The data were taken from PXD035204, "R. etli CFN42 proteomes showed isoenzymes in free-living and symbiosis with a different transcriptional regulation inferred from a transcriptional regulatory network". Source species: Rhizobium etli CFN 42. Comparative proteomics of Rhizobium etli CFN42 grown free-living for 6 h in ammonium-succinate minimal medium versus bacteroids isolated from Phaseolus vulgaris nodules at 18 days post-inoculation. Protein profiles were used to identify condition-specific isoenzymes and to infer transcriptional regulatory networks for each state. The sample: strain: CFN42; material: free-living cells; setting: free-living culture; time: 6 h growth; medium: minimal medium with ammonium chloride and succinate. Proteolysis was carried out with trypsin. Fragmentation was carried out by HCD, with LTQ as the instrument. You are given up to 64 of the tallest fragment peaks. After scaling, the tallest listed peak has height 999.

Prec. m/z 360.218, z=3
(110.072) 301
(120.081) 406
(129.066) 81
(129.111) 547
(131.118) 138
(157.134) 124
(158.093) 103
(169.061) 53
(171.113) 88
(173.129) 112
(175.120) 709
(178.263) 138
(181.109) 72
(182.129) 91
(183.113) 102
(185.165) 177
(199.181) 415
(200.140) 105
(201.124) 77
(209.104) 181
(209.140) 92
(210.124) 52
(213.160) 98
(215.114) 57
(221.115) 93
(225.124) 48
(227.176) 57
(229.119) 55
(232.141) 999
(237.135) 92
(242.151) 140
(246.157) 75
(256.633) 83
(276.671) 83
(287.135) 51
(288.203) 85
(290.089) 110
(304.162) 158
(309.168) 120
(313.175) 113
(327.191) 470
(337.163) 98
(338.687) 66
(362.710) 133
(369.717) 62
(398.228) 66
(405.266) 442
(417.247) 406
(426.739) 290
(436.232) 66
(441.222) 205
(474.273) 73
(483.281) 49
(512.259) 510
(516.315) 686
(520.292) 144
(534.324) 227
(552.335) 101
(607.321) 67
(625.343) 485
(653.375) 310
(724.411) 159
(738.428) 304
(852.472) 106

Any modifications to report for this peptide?
Modifications to report: none.

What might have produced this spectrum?
LQVLLAHER (confident, 99%)

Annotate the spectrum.
110.07  imm H
158.09  y1-NH3
175.12  y1
221.12  y3++
225.12  b2-NH3
242.15  b2
256.63  y4++
287.14  y2-NH3
304.16  y2
313.18  y5++
369.72  y6++
441.22  y3
474.27  y8-H2O++
483.28  y8++
512.26  y4
625.34  y5
738.43  y6
Another precursor seems to contribute: LLGAAHVIER/3 at m/z 360.22, with b2 227.18, y3 417.25, y4 516.32, y5 653.38, y6 724.41, y8 852.47